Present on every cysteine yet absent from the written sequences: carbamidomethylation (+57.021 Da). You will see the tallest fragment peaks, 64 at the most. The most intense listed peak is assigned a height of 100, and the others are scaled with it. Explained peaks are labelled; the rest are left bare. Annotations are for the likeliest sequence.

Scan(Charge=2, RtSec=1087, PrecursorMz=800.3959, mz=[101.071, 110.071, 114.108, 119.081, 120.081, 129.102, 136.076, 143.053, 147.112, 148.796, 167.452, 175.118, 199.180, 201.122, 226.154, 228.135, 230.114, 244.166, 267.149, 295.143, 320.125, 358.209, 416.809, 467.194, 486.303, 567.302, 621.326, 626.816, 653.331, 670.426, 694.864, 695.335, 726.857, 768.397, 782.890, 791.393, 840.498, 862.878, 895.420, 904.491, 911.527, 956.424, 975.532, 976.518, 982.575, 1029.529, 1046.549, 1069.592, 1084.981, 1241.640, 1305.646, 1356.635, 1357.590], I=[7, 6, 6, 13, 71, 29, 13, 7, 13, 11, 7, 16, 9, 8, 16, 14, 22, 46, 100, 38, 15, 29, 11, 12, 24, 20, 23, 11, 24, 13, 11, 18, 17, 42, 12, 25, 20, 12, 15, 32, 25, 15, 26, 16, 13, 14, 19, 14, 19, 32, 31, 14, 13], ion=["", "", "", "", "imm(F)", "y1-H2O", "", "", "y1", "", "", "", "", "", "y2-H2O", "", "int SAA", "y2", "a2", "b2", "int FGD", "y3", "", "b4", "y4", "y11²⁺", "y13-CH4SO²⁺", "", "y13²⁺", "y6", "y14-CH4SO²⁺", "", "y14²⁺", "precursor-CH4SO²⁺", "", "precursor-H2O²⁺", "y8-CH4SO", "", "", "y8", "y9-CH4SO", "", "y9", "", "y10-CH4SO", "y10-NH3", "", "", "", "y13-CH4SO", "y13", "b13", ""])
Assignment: FFGDSAASM[+15.9949]AIKNPK 99%
Error: +0.6 ppm
Share of listed intensity explained: 73%
Protein match: Hypoxia up-regulated protein 1 (HYOU1, Q9Y4L1)
Species: Homo sapiens
Observed mass: 1598.777 Da

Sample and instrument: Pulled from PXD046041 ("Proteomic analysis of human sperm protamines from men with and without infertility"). This one is from Homo sapiens. Enzyme used for proteolysis: trypsin. Note that the instrument was Orbitrap Fusion Lumos.